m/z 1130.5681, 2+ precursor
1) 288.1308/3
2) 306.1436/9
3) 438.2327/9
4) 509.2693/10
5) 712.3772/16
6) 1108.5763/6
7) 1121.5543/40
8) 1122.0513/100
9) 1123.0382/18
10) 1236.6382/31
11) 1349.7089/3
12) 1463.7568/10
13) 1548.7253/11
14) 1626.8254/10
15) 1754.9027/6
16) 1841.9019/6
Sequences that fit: {"AFSLSGAYNIGAHTFTLAYQK": 0.99}
Molecular formula: C105H154N26O30
Bonds covered: 10 of 20
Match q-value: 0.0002
Taxon: Pseudomonas putida
Neutral mass: 2259.122 Da
Residues the ladder does not order: A1-S3, G6-A7, G11-A12, H13-L17, Y19-K21
Labelled peaks: 288.1308 is b3-H2O; 306.1436 is b3; 438.2327 is y3; 509.2693 is y4; 1108.5763 is y9; 1121.5543 is prec-H2O(2+); 1122.0513 is prec-NH3(2+); 1236.6382 is y11; 1349.7089 is y12; 1463.7568 is y13; 1626.8254 is y14; 1754.9027 is y16; 1841.9019 is y17

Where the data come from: The sample is from Pseudomonas putida KT2440. Sample details: strain: PaW85 (KT2440 isogenic); material: whole cells; genotype: wild type; medium: M9 glucose + casamino acids; time: mid-log phase. The enzyme used for digestion was trypsin. Data were collected on LTQ Orbitrap XL.